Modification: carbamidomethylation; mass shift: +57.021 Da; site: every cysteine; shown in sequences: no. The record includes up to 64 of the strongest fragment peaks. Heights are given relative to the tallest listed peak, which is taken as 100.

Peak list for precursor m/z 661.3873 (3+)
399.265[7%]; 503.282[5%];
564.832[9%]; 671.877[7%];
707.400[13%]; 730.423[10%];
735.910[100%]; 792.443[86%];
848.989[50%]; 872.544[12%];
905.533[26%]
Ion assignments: y8+ = 730.423 | y11++ = 564.832 | y13++ = 671.877 | y14++ = 707.400 | y15++ = 735.910 | y16++ = 792.443 | y17++ = 848.989 | y18++ = 905.533 | b4+ = 399.265
Interpretation: TALLLGAVDREIGGIAISGR (0.90)
Theoretical neutral mass: 1981.1320 Da
Precursor mass error: +4.1 ppm
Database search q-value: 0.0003
Order taken from the database: T1-A2, V8-D9, R10-I12, G13-R20

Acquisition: Taxon: Arabidopsis thaliana. Strep-Tactin XT affinity purification, SDS-PAGE, 6 gel slices per lane, in-gel trypsin digestion, nanoLC C18 100 min gradient, Q Exactive data-dependent MS/MS. The sample: material: rosette leaf, StrepTactin affinity eluate. Protein cleavage by trypsin. Spectrometer: Q Exactive.